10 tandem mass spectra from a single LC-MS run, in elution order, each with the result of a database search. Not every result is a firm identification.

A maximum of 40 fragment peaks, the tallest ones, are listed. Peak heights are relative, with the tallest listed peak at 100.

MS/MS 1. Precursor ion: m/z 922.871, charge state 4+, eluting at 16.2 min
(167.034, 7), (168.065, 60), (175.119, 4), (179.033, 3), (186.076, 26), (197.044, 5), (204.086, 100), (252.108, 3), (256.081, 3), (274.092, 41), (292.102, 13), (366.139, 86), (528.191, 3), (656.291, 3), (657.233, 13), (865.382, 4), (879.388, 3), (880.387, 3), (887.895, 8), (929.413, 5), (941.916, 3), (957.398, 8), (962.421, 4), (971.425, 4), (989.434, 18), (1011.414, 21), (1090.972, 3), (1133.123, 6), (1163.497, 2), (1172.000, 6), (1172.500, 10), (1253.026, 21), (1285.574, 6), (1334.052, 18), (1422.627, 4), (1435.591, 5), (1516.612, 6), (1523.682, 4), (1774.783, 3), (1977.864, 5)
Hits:
1) N[Glycan:HexNAc4Hex5NeuAc1]HTHGAC[Carbamidomethyl]LVEC[Carbamidomethyl]PSHR	90%
Measured neutral mass: 3687.455 Da; Residues whose order the peaks leave open: N1-H2, G5-E10, C11-H14
Marked peaks: 204.086 = HexNAc oxonium, 366.139 = HexHexNAc oxonium, 168.065 = HexNAc-2H2O oxonium, 274.092 = NeuAc-H2O oxonium, 186.076 = HexNAc-H2O oxonium, 1253.026 = Y4^2, 1334.052 = Y5^2, 989.434 = Y1^2, 292.102 = NeuAc oxonium, 657.233 = HexHexNAcNeuAc oxonium, 1172.500 = Y3^2+i, 887.895 = Y0^2, 1172.000 = Y3^2, 1285.574 = y11, 1977.864 = Y1, 1422.627 = y12, 1523.682 = y13, 175.119 = y1, 528.191 = Hex2HexNAc oxonium, 656.291 = y5, 1090.972 = Y2^2, 1774.783 = Y0, 252.108 = b2

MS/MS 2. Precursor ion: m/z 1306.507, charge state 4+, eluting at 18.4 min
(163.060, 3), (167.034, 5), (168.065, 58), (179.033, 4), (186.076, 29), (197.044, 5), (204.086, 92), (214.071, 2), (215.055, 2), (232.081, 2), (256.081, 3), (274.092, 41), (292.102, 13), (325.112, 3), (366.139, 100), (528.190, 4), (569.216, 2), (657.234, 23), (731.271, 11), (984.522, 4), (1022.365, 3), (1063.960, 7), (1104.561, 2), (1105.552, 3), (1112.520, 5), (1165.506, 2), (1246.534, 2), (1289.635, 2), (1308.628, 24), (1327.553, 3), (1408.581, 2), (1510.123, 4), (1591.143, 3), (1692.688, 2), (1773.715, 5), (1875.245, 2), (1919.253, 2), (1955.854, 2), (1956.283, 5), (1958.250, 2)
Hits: none found
Measured neutral mass: 5221.999 Da

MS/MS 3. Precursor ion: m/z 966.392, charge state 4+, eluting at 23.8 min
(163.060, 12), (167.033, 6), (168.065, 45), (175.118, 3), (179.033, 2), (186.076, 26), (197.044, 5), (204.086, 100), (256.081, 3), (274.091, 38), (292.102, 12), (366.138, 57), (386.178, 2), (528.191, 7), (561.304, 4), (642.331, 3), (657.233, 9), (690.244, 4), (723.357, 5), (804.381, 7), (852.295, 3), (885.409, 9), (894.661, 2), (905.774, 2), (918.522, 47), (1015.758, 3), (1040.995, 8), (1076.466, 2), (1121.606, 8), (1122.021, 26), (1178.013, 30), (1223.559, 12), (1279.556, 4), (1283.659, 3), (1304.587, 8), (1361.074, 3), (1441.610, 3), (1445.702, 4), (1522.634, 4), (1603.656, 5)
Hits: unidentified
Measured neutral mass: 3861.539 Da

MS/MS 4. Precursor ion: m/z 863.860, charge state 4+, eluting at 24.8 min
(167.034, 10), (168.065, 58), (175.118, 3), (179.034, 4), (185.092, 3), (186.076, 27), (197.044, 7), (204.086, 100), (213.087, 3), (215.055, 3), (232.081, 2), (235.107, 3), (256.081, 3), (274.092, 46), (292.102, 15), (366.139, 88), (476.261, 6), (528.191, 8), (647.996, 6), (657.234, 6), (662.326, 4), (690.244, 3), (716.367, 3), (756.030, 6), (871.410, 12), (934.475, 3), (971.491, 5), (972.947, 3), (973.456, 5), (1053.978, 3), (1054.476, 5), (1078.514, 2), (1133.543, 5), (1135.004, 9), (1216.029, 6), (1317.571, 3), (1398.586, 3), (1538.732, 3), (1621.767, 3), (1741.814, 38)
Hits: not identified
Measured neutral mass: 3451.411 Da

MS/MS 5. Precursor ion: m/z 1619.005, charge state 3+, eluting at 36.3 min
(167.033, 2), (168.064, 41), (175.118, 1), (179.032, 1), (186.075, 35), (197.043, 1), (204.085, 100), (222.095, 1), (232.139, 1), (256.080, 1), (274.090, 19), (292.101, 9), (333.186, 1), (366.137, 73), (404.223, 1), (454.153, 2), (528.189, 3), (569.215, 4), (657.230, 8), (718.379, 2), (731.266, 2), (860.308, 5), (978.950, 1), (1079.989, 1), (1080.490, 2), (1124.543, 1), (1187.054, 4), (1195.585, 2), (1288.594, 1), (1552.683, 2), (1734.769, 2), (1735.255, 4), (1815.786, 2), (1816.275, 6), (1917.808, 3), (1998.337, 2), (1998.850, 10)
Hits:
1) ITPNNN[Glycan:HexNAc7Hex6NeuAc1]GTYAC[Carbamidomethyl]FVSNLATGR	90%
Measured neutral mass: 4853.993 Da; Residues whose order the peaks leave open: I1-Y9, C11-V13, S14-L16
Marked peaks: 204.085 = HexNAc oxonium, 366.137 = HexHexNAc oxonium, 168.064 = HexNAc-2H2O oxonium, 186.075 = HexNAc-H2O oxonium, 274.090 = NeuAc-H2O oxonium, 292.101 = NeuAc oxonium, 657.230 = HexHexNAcNeuAc oxonium, 1187.054 = Y1^2, 528.189 = Hex2HexNAc oxonium, 718.379 = y7, 1195.585 = y11, 333.186 = y3, 232.139 = y2, 404.223 = y4, 1288.594 = Y2^2, 1124.543 = y10, 175.118 = y1

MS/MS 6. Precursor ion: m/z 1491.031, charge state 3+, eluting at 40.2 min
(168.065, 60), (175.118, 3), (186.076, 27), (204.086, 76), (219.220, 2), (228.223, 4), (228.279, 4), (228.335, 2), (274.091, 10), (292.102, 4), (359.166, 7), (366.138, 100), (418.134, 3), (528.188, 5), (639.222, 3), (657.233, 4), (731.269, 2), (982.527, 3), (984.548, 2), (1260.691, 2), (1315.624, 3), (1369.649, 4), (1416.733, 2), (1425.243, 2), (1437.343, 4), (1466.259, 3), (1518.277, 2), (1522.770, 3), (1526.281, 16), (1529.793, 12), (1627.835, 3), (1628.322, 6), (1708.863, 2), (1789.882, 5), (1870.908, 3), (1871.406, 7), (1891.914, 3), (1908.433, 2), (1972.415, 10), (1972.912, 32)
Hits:
1) RSDSVILNVLYGPDAPTISPLNTSYR carrying about 1623 Da of N-glycan of unsettled composition	90%
Measured neutral mass: 4470.071 Da
Marked peaks: 366.138 = HexHexNAc oxonium, 204.086 = HexNAc oxonium, 168.065 = HexNAc-2H2O oxonium, 186.076 = HexNAc-H2O oxonium, 1526.281 = Y1^2, 1529.793 = b14, 1871.406 = Y5^2+i, 359.166 = b3, 528.188 = Hex2HexNAc oxonium, 1789.882 = Y4^2, 1870.908 = Y5^2, 1627.835 = Y2^2, 175.118 = y1, 1260.691 = b11, 984.548 = b9

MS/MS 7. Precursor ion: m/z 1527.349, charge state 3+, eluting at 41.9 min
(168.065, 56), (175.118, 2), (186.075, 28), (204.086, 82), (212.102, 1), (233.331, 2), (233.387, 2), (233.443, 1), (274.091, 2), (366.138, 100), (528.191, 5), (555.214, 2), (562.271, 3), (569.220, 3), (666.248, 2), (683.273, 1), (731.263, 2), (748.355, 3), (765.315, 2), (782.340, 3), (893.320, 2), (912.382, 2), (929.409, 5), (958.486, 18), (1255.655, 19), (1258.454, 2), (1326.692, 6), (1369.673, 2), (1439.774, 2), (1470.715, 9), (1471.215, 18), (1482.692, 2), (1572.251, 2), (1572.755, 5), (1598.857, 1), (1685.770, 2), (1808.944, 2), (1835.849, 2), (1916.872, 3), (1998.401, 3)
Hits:
1) NPNNDQVFPNGTLAPSIPIWGGSWR carrying about 1841 Da of N-glycan of unsettled composition, taking the precursor as the M+2 isotope peak	90%
Measured neutral mass: 4579.025 Da
Marked peaks: 366.138 = HexHexNAc oxonium, 204.086 = HexNAc oxonium, 168.065 = HexNAc-2H2O oxonium, 186.075 = HexNAc-H2O oxonium, 1255.655 = y11, 958.486 = y8, 1471.215 = Y1^2+i, 1470.715 = Y1^2, 1326.692 = y12, 528.191 = Hex2HexNAc oxonium, 929.409 = b8, 1572.755 = Y2^2+i, 782.340 = b7, 562.271 = y5, 748.355 = y6, 175.118 = y1, 912.382 = b8-NH3, 765.315 = b7-NH3, 1572.251 = Y2^2, 274.091 = NeuAc-H2O oxonium, 1808.944 = y17, 1439.774 = y13, 666.248 = b6-NH3, 555.214 = b5, 1482.692 = b14, 683.273 = b6, 212.102 = b2

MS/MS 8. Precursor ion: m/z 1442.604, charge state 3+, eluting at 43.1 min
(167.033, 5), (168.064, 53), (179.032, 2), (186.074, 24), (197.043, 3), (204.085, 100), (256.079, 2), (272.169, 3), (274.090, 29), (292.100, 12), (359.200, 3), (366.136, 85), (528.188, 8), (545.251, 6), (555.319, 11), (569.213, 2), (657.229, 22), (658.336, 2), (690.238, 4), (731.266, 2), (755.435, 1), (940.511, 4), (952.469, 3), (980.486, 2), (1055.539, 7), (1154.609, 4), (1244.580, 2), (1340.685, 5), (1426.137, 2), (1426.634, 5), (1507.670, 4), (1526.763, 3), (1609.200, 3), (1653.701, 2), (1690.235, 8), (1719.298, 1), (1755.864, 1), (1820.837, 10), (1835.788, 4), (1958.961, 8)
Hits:
1) YLGN[Glycan:HexNAc5Hex6NeuAc2]ATAIFFLPDEGK	90%
Measured neutral mass: 4324.790 Da; Residues whose order the peaks leave open: Y1-I8, P12-K16
Marked peaks: 204.085 = HexNAc oxonium, 366.136 = HexHexNAc oxonium, 168.064 = HexNAc-2H2O oxonium, 274.090 = NeuAc-H2O oxonium, 186.074 = HexNAc-H2O oxonium, 657.229 = HexHexNAcNeuAc oxonium, 292.100 = NeuAc oxonium, 1958.961 = Y1, 528.188 = Hex2HexNAc oxonium, 545.251 = y5, 952.469 = y8, 658.336 = y6, 1755.864 = Y0

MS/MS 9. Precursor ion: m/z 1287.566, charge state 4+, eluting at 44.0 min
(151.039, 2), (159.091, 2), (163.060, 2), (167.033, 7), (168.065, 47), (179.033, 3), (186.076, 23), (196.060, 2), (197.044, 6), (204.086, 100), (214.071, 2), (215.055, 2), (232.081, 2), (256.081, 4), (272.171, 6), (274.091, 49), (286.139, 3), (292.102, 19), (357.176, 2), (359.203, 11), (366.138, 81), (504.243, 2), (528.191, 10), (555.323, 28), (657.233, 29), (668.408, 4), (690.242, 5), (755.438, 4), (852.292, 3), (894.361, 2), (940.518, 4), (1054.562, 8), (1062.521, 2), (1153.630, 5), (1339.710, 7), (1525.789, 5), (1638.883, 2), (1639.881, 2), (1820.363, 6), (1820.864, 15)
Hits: unidentified
Measured neutral mass: 5146.235 Da

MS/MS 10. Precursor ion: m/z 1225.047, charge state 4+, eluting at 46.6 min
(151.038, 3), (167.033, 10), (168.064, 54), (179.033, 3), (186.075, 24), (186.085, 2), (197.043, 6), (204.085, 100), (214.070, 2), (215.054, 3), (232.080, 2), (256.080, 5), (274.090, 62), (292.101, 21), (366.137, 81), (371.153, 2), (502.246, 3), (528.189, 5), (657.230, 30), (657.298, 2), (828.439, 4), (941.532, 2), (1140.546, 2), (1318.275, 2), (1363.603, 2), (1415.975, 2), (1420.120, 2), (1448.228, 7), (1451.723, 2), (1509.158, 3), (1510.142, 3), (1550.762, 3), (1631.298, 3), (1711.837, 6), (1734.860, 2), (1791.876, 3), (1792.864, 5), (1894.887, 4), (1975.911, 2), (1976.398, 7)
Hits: unassigned
Measured neutral mass: 4896.159 Da

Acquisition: Proteins digested either in solution (ISD) or by protein aggregation capture (PAC); optional plasma pretreatments coded SMSC and RPR; LC-MS/MS proteomics. Digestion enzyme: trypsin. Spectra were acquired by HCD fragmentation.